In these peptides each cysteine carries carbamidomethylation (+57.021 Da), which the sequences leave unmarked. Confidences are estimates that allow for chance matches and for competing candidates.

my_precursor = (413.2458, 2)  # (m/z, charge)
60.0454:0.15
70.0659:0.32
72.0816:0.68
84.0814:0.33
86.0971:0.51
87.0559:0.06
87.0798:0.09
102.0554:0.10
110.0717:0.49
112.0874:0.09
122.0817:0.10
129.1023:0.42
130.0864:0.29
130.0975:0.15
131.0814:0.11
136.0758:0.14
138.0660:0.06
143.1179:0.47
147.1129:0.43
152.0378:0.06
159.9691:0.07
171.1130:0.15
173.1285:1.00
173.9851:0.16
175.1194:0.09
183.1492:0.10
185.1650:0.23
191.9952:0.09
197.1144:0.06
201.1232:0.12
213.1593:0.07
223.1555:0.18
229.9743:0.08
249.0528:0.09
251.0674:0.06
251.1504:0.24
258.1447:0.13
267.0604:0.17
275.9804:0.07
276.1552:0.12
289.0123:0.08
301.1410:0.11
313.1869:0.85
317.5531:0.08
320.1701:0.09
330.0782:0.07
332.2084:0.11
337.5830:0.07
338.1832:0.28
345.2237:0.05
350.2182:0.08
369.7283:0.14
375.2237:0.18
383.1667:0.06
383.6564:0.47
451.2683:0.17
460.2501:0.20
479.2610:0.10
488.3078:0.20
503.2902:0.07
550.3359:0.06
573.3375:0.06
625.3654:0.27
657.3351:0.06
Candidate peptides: {"SLHIVEK": "very strong, 99%"}
Calculated monoisotopic mass: 824.4756 Da
Precursor error: +1.7 ppm
Matched intensity: 65%
Bond coverage: 6 of 6
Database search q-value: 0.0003
Protein's organism: Mus musculus
Observed mass: 824.477 Da
Order not shown by the fragments: none
Explained peaks: {"a1": 60.0454, "immonium V": 72.0816, "immonium K-NH3": 84.0814, "immonium L/I": 86.0971, "immonium E": 102.0554, "immonium H": 110.0717, "y1-H2O": 129.1023, "y1-NH3": 130.0864, "y1": 147.1129, "a2": 173.1285, "internal IV-CO": 185.1650, "b2": 201.1232, "internal IV": 213.1593, "internal LH-CO": 223.1555, "internal LH": 251.1504, "y2-H2O": 258.1447, "y2": 276.1552, "y5^2": 313.1869, "b3-H2O": 320.1701, "b3": 338.1832, "internal HIV": 350.2182, "y6^2": 369.7283, "y3": 375.2237, "b4": 451.2683, "internal HIVE": 479.2610, "y4": 488.3078, "b5": 550.3359, "y5": 625.3654}

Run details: Sample species: Mus musculus. Mice with colitis induced by dextran sodium sulfate were compared with control mice to test how peripheral intestinal inflammation changes cerebrospinal fluid protein composition. Label-free proteomics was run on single-animal CSF samples. Experimental condition: material: cerebrospinal fluid; extract: ENRICH-iST bead enrichment. The protease used was trypsin. Data acquired on Q Exactive.